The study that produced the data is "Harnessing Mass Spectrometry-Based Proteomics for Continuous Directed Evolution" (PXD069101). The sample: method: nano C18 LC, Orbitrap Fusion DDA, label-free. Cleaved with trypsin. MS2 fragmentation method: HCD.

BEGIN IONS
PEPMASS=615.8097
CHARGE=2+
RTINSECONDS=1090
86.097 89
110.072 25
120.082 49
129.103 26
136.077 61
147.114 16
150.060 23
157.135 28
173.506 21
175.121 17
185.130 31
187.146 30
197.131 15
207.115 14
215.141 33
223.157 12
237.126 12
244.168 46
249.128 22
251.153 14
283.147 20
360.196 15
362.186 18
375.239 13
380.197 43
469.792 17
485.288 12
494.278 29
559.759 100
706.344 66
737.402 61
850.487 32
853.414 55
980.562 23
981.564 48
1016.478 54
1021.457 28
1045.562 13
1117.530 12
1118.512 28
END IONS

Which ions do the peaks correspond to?
y1 +R: 175.121
y3 +LS: 375.239
y6 +SED: 706.344
y7 +F: 853.414
y8 +Y: 1016.478
y9 +T: 1117.530
b2 +LT: 215.141
b2-H2O: 197.131
b3-H2O: 360.196
a2: 187.146
immonium L/I: 86.097
immonium F: 120.082
immonium Y: 136.077

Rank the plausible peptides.
LTYFSEDLSR - 99%

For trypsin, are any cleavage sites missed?
None.

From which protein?
Serine/threonine-protein kinase RCK2 (RCK2, P38623), residues 282 to 291.

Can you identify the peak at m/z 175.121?
The ion observed at m/z 175.121 is y1. It represents the last residue (R), charge 1+.

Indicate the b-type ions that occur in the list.
b2.